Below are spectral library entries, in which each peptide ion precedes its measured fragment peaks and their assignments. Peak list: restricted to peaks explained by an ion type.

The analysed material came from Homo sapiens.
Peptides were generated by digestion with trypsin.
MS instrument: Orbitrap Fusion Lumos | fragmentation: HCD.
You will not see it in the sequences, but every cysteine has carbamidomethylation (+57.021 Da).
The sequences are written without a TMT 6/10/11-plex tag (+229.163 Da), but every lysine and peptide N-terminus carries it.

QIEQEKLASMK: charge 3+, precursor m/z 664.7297
230.169	100	whole tag
330.233	19	a1
358.228	60	b1
376.276	35	y1
471.312	24	b2
507.319	15	y2
568.367	32	y6^2
594.349	37	y3
600.355	22	b3
607.860	47	b6^2
632.881	10	y7^2
658.726	16	precursor-H2O^3
659.056	27	precursor-NH3^3
696.916	19	y8^2
699.921	31	b8^2
728.406	8	b4
743.438	20	b9^2
761.438	39	y9^2
778.467	30	y5
808.954	15	b10^2
817.977	64	y10^2
829.461	8	a5
857.460	24	b5
ID confidence: confident

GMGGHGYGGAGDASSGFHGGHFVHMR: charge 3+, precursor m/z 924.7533
110.071	46	immonium H
175.118	25	y1
306.160	16	y2
335.171	25	b5^2
363.682	45	b6^2
426.193	12	y3-NH3
443.219	35	y3
473.725	12	b8^2
475.251	16	b3
502.234	34	b9^2
532.276	28	b4
537.750	15	b10^2
539.262	34	y9^2
542.290	19	y4
623.777	56	b12^2
641.335	29	a5
659.299	17	b13^2
669.335	36	b5
689.350	21	y5
726.358	27	b6
826.409	19	y6
861.419	13	a7
883.436	28	y7
889.414	21	b7
919.081	35	precursor-NH3^3
940.455	100	y8
1077.511	37	y9
1246.552	33	b12
1281.593	16	y11
1368.620	15	y12
1455.645	14	y13
ID confidence: confident